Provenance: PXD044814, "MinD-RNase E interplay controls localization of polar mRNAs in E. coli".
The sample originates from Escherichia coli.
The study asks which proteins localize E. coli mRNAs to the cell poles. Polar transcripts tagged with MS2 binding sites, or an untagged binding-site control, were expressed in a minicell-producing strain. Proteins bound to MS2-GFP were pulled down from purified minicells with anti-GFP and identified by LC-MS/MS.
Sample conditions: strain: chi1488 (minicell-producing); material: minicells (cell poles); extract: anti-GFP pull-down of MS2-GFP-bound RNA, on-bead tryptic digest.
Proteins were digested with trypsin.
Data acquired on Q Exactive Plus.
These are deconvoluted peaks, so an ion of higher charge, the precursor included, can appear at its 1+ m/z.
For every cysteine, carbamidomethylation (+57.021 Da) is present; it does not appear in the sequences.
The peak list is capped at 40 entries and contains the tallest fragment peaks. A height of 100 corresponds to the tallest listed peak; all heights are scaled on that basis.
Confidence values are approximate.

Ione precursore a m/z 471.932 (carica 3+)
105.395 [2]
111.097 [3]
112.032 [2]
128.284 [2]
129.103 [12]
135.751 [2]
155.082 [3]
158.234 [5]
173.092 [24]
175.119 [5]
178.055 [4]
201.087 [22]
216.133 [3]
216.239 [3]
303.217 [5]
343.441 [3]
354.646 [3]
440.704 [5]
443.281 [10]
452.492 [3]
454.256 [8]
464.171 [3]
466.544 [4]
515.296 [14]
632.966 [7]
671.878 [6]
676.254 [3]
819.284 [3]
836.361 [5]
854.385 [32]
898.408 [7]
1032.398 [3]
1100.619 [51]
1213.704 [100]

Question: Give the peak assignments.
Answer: y10 at 1213.70; y9 at 1100.62; a2 at 173.09; b2 at 201.09; y8^2 at 515.30; y11^2 at 671.88; y2 at 303.22; y1 at 175.12

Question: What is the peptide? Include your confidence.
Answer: AEIAAIRQEEKR
Estimated probability: 0.99

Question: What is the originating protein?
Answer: Ion-translocating oxidoreductase complex subunit C (rsxC, P58324), residues 441 to 452.

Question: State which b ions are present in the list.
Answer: b2.

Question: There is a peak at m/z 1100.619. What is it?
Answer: The signal at m/z 1100.619 is annotated y9: the last 9 residues (AAIRQEEKR), charge 1+.